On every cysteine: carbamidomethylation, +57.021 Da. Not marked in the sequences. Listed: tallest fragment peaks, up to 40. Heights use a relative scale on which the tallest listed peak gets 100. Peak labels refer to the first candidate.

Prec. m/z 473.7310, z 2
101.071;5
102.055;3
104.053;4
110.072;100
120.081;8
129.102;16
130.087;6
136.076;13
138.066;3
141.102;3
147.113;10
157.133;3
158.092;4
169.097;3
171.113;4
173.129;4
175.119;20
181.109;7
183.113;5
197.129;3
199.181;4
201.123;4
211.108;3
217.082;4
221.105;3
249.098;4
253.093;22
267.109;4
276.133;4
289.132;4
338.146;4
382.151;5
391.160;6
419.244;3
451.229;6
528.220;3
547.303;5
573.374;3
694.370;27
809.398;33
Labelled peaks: 110.072: imm H, 809.398: y(6), 694.370: y(5), 253.093: b(2), 175.119: y(1), 120.081: imm F, 391.160: int. DFQ, 101.071: imm Q, 547.303: y(4), 382.151: b(3)-18, 289.132: y(2)-17, 158.092: y(1)-17, 276.133: int. FQ, 104.053: imm M, 528.220: b(4), 419.244: y(3)
Top candidate: HDFQIMR - almost certain
Modified residues: none | Mass error: -1.7 ppm | Backbone bonds with an ion: 5 of 6 | Source protein: cAMP-dependent protein kinase type 2 (TPK2, P06245) | Position in protein: 68-74 | Taxon: Saccharomyces cerevisiae

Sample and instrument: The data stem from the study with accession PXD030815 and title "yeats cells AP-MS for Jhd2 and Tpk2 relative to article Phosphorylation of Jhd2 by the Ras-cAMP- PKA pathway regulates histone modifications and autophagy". Sample: Saccharomyces cerevisiae. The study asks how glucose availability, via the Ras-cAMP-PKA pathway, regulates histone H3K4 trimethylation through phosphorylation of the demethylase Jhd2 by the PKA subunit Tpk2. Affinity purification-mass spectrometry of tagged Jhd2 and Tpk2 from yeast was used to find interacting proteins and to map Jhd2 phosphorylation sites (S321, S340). The sample: material: affinity-purified protein complexes from cell lysate; medium: YPD rich medium; time: grown to OD600 1.0; extract: anti-FLAG or IgG bead affinity purification, on-bead trypsin digest. Proteolysis: trypsin. Which instrument and fragmentation? Q Exactive HF and HCD.